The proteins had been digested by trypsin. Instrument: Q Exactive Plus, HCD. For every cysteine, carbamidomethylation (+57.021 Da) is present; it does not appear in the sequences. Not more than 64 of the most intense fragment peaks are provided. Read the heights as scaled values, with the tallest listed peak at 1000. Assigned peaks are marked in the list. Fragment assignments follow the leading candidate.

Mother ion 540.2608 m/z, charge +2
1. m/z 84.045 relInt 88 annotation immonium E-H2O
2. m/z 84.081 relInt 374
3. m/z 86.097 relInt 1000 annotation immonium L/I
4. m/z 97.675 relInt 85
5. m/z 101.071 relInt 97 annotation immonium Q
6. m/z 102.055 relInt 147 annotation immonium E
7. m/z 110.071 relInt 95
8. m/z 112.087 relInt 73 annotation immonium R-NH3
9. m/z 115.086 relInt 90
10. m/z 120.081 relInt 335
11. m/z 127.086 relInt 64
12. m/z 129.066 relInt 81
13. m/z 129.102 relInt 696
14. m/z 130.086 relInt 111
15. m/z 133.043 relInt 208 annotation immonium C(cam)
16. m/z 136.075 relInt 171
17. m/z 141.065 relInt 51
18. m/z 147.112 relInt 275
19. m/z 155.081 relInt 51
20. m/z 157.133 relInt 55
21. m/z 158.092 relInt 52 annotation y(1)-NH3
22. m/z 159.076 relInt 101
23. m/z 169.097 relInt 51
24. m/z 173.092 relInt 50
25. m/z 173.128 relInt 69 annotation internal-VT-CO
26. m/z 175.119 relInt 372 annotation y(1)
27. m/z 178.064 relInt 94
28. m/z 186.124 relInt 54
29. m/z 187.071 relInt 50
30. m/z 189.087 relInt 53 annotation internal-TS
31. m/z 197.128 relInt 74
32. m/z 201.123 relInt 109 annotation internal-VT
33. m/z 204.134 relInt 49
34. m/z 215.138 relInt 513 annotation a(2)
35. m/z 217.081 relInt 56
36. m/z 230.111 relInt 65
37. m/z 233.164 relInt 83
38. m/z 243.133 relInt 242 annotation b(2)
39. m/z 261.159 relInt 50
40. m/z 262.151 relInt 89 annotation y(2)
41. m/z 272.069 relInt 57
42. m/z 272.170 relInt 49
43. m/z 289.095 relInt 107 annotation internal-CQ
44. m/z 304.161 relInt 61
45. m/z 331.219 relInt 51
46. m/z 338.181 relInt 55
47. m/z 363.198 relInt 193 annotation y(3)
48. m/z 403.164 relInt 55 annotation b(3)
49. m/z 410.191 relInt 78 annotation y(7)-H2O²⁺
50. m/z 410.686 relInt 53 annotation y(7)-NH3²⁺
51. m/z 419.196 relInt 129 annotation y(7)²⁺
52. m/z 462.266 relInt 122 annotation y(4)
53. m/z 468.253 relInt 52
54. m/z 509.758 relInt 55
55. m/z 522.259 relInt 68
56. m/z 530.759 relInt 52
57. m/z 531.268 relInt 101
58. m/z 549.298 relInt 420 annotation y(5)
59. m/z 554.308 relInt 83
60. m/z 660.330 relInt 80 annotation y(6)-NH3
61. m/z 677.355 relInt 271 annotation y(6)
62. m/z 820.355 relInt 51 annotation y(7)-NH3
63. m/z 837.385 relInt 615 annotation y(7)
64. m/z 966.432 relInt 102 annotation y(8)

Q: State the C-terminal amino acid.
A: Arginine, symbol R.

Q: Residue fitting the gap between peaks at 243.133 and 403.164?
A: A difference of 160.031 is observed; it matches cysteine (C) with carbamidomethylation, residue mass 160.031.

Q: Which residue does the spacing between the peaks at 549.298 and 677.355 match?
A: Gap 128.057: glutamine (Q), residue mass 128.059.

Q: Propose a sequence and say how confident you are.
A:
#1 LECQSVTSR (prob. 99%)

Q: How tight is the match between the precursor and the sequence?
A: The calculated m/z comes out at 540.2611, for an error of -0.6 ppm.

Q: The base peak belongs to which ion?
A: Identity of m/z 86.097: immonium L/I - the immonium ion of leucine or isoleucine.

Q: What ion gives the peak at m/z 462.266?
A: m/z 462.266, ion y(4), the last 4 residues (VTSR), charge 1+.